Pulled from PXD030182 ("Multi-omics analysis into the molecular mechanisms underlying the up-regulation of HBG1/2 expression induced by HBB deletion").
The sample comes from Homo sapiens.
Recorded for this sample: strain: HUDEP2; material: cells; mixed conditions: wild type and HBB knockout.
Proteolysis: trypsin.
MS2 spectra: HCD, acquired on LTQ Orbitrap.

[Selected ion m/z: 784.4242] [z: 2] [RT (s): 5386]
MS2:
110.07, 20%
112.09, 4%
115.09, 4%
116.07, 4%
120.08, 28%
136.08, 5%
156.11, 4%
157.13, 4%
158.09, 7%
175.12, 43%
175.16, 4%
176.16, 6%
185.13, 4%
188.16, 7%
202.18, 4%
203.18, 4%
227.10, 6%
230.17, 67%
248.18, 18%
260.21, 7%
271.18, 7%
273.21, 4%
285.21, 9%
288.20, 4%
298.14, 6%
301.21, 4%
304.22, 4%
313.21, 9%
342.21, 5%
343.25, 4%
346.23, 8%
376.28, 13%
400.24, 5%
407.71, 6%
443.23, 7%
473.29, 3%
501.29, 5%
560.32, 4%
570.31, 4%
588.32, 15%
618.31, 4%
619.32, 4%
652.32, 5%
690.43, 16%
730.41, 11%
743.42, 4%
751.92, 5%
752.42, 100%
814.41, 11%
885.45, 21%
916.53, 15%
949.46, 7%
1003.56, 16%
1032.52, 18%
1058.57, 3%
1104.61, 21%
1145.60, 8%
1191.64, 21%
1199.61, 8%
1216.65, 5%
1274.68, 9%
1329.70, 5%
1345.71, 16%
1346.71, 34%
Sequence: (+229.16)-M(+15.99)STSPEAFLALR
Conf.: 0.99
Formula: C66[13C]4H115N16[15N]O21S
Calculated monoisotopic mass: 1566.8279 Da
Error: +3.8 ppm
Explained intensity: 62%
Backbone bonds with an ion: 8 of 11
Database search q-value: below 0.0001
Taxon: Homo sapiens
Precursor neutral mass: 1566.834 Da
Peak annotations:
175.12  y1
288.20  y2
690.43  y6
916.53  y8
1003.56  y9
1104.61  y10
1191.64  y11
652.32  b4
949.46  b7
158.09  y1-NH3
271.18  y2-NH3
342.21  y3-NH3
400.24  b2-CH4SO
501.29  b3-CH4SO
588.32  b4-CH4SO
814.41  b6-CH4SO
885.45  b7-CH4SO
1032.52  b8-CH4SO
1145.60  b9-CH4SO
1216.65  b10-CH4SO
752.42  precursor-CH4SO++
298.14  int PEA
112.09  immonium R-NH3
120.08  immonium F
230.17  intact tag